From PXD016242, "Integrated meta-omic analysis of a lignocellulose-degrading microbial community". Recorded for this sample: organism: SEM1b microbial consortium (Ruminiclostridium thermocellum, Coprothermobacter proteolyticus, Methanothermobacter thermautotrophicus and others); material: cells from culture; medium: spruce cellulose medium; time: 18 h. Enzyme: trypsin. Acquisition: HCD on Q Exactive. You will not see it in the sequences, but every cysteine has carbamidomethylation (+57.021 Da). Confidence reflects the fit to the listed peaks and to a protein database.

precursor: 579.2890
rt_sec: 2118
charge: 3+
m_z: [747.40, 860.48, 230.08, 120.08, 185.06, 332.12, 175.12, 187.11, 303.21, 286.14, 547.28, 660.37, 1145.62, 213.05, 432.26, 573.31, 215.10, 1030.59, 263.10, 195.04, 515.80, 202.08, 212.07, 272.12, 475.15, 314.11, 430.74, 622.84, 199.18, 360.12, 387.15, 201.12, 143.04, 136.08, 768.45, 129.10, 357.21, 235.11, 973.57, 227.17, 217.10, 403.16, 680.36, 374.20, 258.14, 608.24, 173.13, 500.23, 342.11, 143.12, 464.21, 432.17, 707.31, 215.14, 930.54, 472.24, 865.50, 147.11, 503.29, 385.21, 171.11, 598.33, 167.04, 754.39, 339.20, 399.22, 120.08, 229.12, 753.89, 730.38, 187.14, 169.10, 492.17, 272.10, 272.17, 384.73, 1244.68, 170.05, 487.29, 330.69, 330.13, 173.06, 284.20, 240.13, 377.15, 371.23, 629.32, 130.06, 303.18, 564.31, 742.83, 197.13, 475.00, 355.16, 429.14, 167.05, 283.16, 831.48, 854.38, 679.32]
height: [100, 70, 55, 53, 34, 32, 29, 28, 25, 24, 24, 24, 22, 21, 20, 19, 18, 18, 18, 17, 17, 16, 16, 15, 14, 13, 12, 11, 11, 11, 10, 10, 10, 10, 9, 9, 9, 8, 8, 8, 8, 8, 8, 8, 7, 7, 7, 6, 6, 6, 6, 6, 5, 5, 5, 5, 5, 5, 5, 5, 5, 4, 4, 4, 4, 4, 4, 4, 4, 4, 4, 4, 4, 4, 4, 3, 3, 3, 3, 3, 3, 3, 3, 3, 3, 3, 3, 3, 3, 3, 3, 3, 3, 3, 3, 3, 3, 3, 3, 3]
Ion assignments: 175.12 = y1 +R, 303.21 = y2 +K, 432.26 = y3 +E, 547.28 = y4 +D, 660.37 = y5 +L, 330.69 = y5 2+, 747.40 = y6 +S, 374.20 = y6 2+, 860.48 = y7 +L, 430.74 = y7 2+, 973.57 = y8 +L, 487.29 = y8 2+, 1030.59 = y9 +G, 515.80 = y9 2+, 1145.62 = y10 +N(+0.98), 573.31 = y10 2+, 1244.68 = y11 +V, 622.84 = y11 2+, 680.36 = y12 2+ +D, 753.89 = y13 2+ +F, 230.08 = b2 +DN, 377.15 = b3 +F, 492.17 = b4 +D, 730.38 = y6-NH3, 564.31 = y10-H2O 2+, 212.07 = b2-H2O, 213.05 = b2-NH3, 360.12 = b3-NH3, 475.15 = b4-NH3, 202.08 = a2, 143.12 = internal-GL-CO, 171.11 = internal-GL, 173.06 = internal-N(+0.98)G, 173.13 = internal-LS-CO, 187.11 = internal-DV-CO, 199.18 = internal-LL-CO, 201.12 = internal-LS, 215.10 = internal-DV, 227.17 = internal-LL, 229.12 = internal-LD, 235.11 = internal-FD-CO, 240.13 = internal-EK-H2O, 258.14 = internal-EK, 263.10 = internal-FD, 272.12 = internal-VN(+0.98)G, 284.20 = internal-GLL, 286.14 = internal-N(+0.98)GL, 330.13 = internal-DVN(+0.98), 371.23 = internal-GLLS, 385.21 = internal-VN(+0.98)GL, 387.15 = internal-DVN(+0.98)G, 399.22 = internal-N(+0.98)GLL, 120.08 = imm F, 754.39 = y13 2+ iso1
First choice: DNFDVN(+0.98)GLLSLDEKR, 0.99
PTMs: deamidation on N6
Mass error: +1.6 ppm
Protein: Serine--tRNA ligase (serS, A3DI04)
Species: Acetivibrio thermocellus